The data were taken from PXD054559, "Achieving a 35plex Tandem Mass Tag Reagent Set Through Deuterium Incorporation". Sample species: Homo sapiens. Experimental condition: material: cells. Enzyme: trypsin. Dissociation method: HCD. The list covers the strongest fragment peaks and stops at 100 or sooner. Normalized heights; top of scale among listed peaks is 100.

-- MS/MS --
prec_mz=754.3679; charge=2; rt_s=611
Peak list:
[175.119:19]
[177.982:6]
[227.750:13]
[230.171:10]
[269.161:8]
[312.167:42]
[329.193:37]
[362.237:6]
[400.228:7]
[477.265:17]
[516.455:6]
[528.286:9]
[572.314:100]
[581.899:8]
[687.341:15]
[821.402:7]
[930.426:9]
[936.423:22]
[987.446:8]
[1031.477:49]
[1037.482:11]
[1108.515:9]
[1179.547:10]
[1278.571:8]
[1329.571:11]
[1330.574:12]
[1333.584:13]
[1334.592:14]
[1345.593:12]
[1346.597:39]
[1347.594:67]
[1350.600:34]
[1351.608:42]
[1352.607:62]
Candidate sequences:
* (+304.21)-GDTGGEDTAAPGR (99%)
Theoretical neutral mass: 1506.7235 Da; Protein's organism: Homo sapiens; Observed mass: 1506.721 Da; Stretches of unproven order: G4-E6, P11-G12
Assignments:
y1 175.119
y3-NH3 312.167
y3 329.193
b1 362.237
y4 400.228
b2 477.265
y6 572.314
y7 687.341
b6 821.402
y10 930.426
b7 936.423
y11 1031.477
b8 1037.482
b9 1108.515
b10 1179.547